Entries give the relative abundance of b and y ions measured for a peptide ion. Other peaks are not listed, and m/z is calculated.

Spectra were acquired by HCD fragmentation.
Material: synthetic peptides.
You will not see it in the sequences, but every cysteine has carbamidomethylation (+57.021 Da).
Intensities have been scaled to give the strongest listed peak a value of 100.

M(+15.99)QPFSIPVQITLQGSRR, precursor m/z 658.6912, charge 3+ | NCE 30
849.986 : 100% <y15²⁺>
627.867 : 22% <y11²⁺>
727.926 : 15% <y13²⁺>
276.101 : 14% <b2>
801.460 : 10% <y14²⁺>
684.410 : 5% <y12²⁺>
175.119 : 2% <y1>
1254.728 : 2% <y11>
914.015 : 1% <y16²⁺>
373.154 : 1% <b3>
817.464 : 1% <y7>
529.807 : 1% <y9²⁺>
475.274 : 1% <y4>

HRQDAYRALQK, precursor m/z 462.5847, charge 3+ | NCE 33
556.291 : 100% <b9²⁺>
620.321 : 85% <b10²⁺>
147.113 : 54% <y1>
269.130 : 51% <b4²⁺>
537.253 : 41% <b4>
464.231 : 39% <b7²⁺>
499.749 : 36% <b8²⁺>
425.251 : 22% <y7²⁺>
294.167 : 10% <b2>
304.649 : 7% <b5²⁺>
275.171 : 6% <y2>
147.587 : 5% <b2²⁺>

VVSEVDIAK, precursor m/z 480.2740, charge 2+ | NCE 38
218.150 : 100% <y2>
147.113 : 76% <y1>
761.404 : 66% <y7>
331.234 : 60% <y3>
199.144 : 57% <b2>
446.261 : 43% <y4>
545.329 : 33% <y5>
860.472 : 10% <y8>
674.372 : 9% <y6>
415.219 : 6% <b4>
286.176 : 3% <b3>

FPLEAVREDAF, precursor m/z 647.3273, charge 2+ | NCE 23
573.793 : 100% <y10²⁺>
564.788 : 44% <b10²⁺>
1049.526 : 42% <y9>
936.442 : 34% <y8>
807.400 : 32% <y7>
529.269 : 21% <b9²⁺>
245.128 : 20% <b2>
166.086 : 17% <y1>
736.362 : 14% <y6>
487.255 : 13% <b4>
637.294 : 12% <y5>
358.213 : 11% <b3>
1128.568 : 9% <b10>
1146.579 : 8% <y10>
558.292 : 8% <b5>
525.267 : 7% <y9²⁺>
237.123 : 6% <y2>
1057.531 : 6% <b9>
657.361 : 6% <b6>
813.462 : 3% <b7>
942.504 : 1% <b8>

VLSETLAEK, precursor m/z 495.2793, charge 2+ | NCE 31
777.399 : 100% <y7>
213.160 : 26% <b2>
890.483 : 17% <y8>
147.113 : 15% <y1>
561.324 : 10% <y5>
690.367 : 9% <y6>
347.193 : 8% <y3>
276.155 : 4% <y2>
460.277 : 4% <y4>
300.192 : 3% <b3>
445.745 : 2% <y8²⁺>
389.203 : 1% <y7²⁺>

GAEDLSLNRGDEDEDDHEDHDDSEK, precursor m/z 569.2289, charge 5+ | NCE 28
786.306 : 100% <y20³⁺>
719.601 : 36% <y18³⁺>
757.295 : 35% <y19³⁺>
129.066 : 22% <b2>
824.001 : 13% <y21³⁺>
613.731 : 8% <y10²⁺>
556.218 : 7% <y9²⁺>
793.280 : 6% <y13²⁺>
671.245 : 5% <y11²⁺>
373.135 : 4% <b4>
681.586 : 4% <y17³⁺>
258.108 : 4% <b3>
363.187 : 4% <y3>
862.343 : 4% <y22³⁺>
735.766 : 4% <y12²⁺>
147.113 : 3% <y1>
478.214 : 3% <y4>
857.801 : 3% <y14²⁺>
486.219 : 3% <b5>
529.189 : 2% <y13³⁺>
409.490 : 2% <y10³⁺>
593.241 : 2% <y5>
730.300 : 2% <y6>
447.832 : 2% <y11³⁺>
845.327 : 2% <y7>
974.370 : 2% <y8>
365.654 : 1% <y6²⁺>
371.148 : 1% <y9³⁺>
487.689 : 1% <y8²⁺>
490.847 : 1% <y12³⁺>

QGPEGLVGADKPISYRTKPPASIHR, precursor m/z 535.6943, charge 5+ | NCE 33
665.693 : 100% <b19³⁺>
665.369 : 85% <y18³⁺>
811.960 : 67% <y14²⁺>
698.392 : 39% <y19³⁺>
541.642 : 30% <y14³⁺>
389.222 : 24% <y7²⁺>
512.294 : 18% <y4>
584.341 : 16% <y15³⁺>
582.288 : 14% <b6>
680.384 : 13% <y6>
175.119 : 13% <y1>
622.683 : 10% <y16³⁺>
706.891 : 10% <y12²⁺>
583.331 : 10% <y5>
646.362 : 10% <y17³⁺>
777.437 : 8% <y7>
755.094 : 8% <y21³⁺>
312.178 : 8% <y2>
763.434 : 6% <y13²⁺>
425.262 : 4% <y3>
997.550 : 3% <y18²⁺>
186.087 : 3% <b2>
798.108 : 3% <y22³⁺>
509.291 : 3% <y13³⁺>
340.696 : 3% <y6²⁺>
876.007 : 3% <y15²⁺>
933.521 : 2% <y16²⁺>
998.037 : 2% <b19²⁺>
526.772 : 2% <b11²⁺>
213.135 : 2% <y3²⁺>
283.140 : 1% <b3>
256.651 : 1% <y4²⁺>
195.115 : 1% <y5³⁺>

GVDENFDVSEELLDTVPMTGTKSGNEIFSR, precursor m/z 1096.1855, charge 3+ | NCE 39
1524.748 : 100% <y14>
909.442 : 31% <y8>
272.124 : 23% <b3>
762.877 : 22% <y14²⁺>
175.119 : 17% <y1>
1195.607 : 17% <y11>
1296.654 : 17% <y12>
522.303 : 15% <y4>
1037.537 : 13% <y9>
822.410 : 12% <y7>
409.219 : 9% <y3>
157.097 : 9% <b2>
1724.864 : 7% <y16>
1623.816 : 6% <y15>
648.831 : 6% <y12²⁺>
1138.585 : 5% <y10>
1427.695 : 5% <y13>
262.151 : 5% <y2>
714.351 : 5% <y13²⁺>
651.346 : 4% <y5>
326.177 : 4% <y5²⁺>
662.278 : 4% <b6>
401.167 : 4% <b4>
765.389 : 3% <y6>

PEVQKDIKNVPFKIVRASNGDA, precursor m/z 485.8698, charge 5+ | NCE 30
698.385 : 100% <b12²⁺>
227.103 : 94% <b2>
697.352 : 75% <b6>
576.325 : 60% <b10²⁺>
741.087 : 40% <b20³⁺>
349.179 : 40% <b6²⁺>
546.319 : 36% <b14³⁺>
508.624 : 32% <b13³⁺>
326.171 : 30% <b3>
762.433 : 30% <b13²⁺>
205.082 : 27% <y2>
416.903 : 21% <b11³⁺>
454.230 : 19% <b4>
526.790 : 19% <b9²⁺>
582.325 : 17% <b5>
810.436 : 16% <b7>
1151.642 : 16% <b10>
469.769 : 13% <b8²⁺>
684.065 : 12% <b18³⁺>

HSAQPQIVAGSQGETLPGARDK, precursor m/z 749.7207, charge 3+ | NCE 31
643.352 : 100% <y6>
424.194 : 43% <b4>
762.389 : 38% <b7>
649.305 : 28% <b6>
1043.548 : 27% <y10>
325.156 : 24% <b6²⁺>
912.484 : 24% <y18²⁺>
857.484 : 23% <y8>
381.698 : 23% <b7²⁺>
861.458 : 22% <b8>
431.233 : 19% <b8²⁺>
756.436 : 17% <y7>
225.098 : 17% <b2>
932.495 : 16% <b9>
1315.660 : 15% <y13>
322.180 : 15% <y6²⁺>
1386.697 : 14% <y14>
658.334 : 12% <y13²⁺>
631.318 : 11% <b13²⁺>
147.113 : 11% <y1>
466.751 : 9% <b9²⁺>
1171.607 : 8% <y11>
986.527 : 8% <y9>
1258.639 : 7% <y12>
1012.032 : 7% <y20²⁺>
989.516 : 7% <b10>
1076.548 : 6% <b11>
296.135 : 5% <b3>
546.299 : 5% <y5>
1485.766 : 5% <y15>
495.262 : 5% <b10²⁺>
915.461 : 4% <b19²⁺>
693.852 : 4% <y14²⁺>
522.278 : 3% <y10²⁺>